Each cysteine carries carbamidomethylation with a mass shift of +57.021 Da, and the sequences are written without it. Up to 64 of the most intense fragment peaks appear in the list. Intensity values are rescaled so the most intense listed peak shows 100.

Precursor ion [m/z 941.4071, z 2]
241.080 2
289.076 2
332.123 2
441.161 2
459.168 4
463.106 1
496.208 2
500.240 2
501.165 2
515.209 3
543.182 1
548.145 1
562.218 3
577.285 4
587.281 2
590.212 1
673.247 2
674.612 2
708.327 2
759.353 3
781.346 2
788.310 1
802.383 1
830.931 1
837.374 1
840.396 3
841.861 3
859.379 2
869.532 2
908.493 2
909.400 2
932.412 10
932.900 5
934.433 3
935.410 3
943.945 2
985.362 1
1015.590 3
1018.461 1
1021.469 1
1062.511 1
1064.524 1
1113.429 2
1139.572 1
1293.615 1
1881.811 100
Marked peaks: 577.285 (y_5) | 708.327 (y_6 +M) | 837.374 (y_7 +E) | 934.433 (y_8 +P) | 1062.511 (y_9 +K) | 459.168 (b_4) | 590.212 (b_5 +M) | 587.281 (y_10-H2O²⁺) | 441.161 (b_4-H2O) | 673.247 (b_6-H2O) | 562.218 (a_5) | 932.412 (prec-H2O²⁺) | 932.900 (prec-NH3²⁺) | 1881.811 (prec)
Ranked matches:
- EAEEMTEKPEMTAEEK, probable
Calculated monoisotopic mass: 1880.8020 Da
Observed mass: 1880.800 Da

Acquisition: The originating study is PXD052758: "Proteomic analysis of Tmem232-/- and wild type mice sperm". Sample: Mus musculus. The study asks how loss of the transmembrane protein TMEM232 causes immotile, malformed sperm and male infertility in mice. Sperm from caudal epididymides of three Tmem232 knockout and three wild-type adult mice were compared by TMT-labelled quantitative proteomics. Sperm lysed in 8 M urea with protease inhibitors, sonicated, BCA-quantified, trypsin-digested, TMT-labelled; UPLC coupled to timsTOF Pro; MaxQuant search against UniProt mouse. Sample conditions: material: sperm from caudal epididymis; time: 8 weeks old; multiplexed genotypes: Tmem232 knockout and wild type. The digest was prepared with trypsin. Instrument | timsTOF Pro. Charge deconvolution was applied to those fragments whose charge was readable.